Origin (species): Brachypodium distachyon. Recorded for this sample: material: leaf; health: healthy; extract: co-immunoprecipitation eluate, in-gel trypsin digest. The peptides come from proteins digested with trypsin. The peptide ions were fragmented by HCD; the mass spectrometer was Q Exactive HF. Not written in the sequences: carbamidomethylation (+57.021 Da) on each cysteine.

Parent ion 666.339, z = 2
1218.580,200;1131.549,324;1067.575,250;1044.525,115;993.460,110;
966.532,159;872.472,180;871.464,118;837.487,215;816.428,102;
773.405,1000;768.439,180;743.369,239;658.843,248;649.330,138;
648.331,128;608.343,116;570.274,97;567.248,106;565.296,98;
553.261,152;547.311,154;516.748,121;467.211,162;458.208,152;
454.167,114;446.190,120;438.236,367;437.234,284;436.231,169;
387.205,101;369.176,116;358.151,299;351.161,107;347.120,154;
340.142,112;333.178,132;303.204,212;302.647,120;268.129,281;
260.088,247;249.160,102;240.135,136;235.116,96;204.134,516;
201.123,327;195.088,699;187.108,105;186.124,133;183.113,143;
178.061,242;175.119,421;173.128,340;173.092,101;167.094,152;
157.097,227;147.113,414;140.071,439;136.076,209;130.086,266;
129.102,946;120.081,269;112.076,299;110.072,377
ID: ISSGDVPETIEGK (prob. 99%)
Chemical formula: C56H94N14O23
Theoretical neutral mass: 1330.6616 Da
Bond coverage: 9 of 12
Order not shown by the fragments: G4-D5, P7-E8, T9-I10
Interpreted peaks: y1 = 147.113, y2 = 204.134, y3 = 333.178, y5 = 547.311, y7 = 773.405, y7 2+ = 387.205, y8 = 872.472, y10 = 1044.525, y11 = 1131.549, y12 = 1218.580, b2 = 201.123, y1-H2O = 129.102, y1-NH3 = 130.086, y2-H2O = 186.124, y2-NH3 = 187.108, b2-H2O = 183.113, a2 = 173.128, internal-SGD = 260.088, internal-SSGD = 347.120, internal-GDVP = 369.176, internal-PETIE = 570.274